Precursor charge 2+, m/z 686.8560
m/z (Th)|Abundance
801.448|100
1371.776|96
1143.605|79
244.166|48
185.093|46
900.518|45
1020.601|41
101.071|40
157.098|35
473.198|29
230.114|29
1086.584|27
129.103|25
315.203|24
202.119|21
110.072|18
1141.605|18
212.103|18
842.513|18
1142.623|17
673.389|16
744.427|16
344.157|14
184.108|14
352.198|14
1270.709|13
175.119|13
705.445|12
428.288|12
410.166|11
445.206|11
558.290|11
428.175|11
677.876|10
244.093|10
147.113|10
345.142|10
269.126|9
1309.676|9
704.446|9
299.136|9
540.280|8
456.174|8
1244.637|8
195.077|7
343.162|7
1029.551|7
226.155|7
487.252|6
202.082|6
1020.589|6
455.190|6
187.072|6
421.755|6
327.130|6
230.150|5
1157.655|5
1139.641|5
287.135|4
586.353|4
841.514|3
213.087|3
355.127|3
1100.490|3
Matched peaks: 101.071 = a1, 129.103 = y1-H2O, 147.113 = y1, 157.098 = internal VG, 187.072 = internal GE, 202.119 = a2, 212.103 = b2-H2O, 226.155 = y2-H2O, 230.114 = b2, 244.093 = internal GGE, 244.166 = y2, 269.126 = b3-H2O, 287.135 = b3, 315.203 = y3, 343.162 = internal GGEV, 344.157 = b4, 345.142 = internal TGGE, 428.288 = y4, 445.206 = a5, 455.190 = b5-H2O, 473.198 = b5, 586.353 = y6, 673.389 = y7, 744.427 = y8, 801.448 = y9, 900.518 = y10, 1029.551 = y11, 1086.584 = y12, 1143.605 = y13
Suggested sequence: [+57.0215]-ATGGEVGASSALAPK 0.45; or another sequence or form 0.55
Precursor neutral mass: 1371.697 Da

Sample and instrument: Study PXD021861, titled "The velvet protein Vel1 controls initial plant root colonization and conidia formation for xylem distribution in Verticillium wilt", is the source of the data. The sample was taken from Verticillium dahliae JR2. The proteins underwent trypsin digestion. Instrument: Q Exactive HF. Fragments with a clear isotope pattern were recalculated as singly charged ions.